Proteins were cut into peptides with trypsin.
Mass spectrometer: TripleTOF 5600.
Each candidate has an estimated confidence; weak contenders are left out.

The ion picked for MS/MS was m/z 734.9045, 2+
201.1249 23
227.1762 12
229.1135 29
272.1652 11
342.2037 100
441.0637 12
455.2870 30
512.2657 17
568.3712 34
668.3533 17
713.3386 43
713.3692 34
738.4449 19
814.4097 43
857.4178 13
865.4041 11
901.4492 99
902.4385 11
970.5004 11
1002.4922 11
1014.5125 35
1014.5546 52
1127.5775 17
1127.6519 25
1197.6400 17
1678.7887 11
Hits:
#1 DILIISTPQDTPR (confident)
Modifications: none
Molecular formula: C64H109N17O22
Theoretical neutral mass: 1467.7933 Da
Share of listed intensity explained: 60%
Source protein: Glucose-1-phosphate thymidylyltransferase 1 (rfbA, P37744)
Residues: 51-63
Organism: Escherichia coli
Order not shown by the fragments: D1-L3, P8-T11, P12-R13
Annotated peaks: a2 201.12 | internal IL 227.18 | b3 342.20 | b4 455.29 | b5 568.37 | y6 713.37 | b7-H2O 738.44 | y7 814.41 | y8 901.45 | y9 1014.51 | b11 1197.64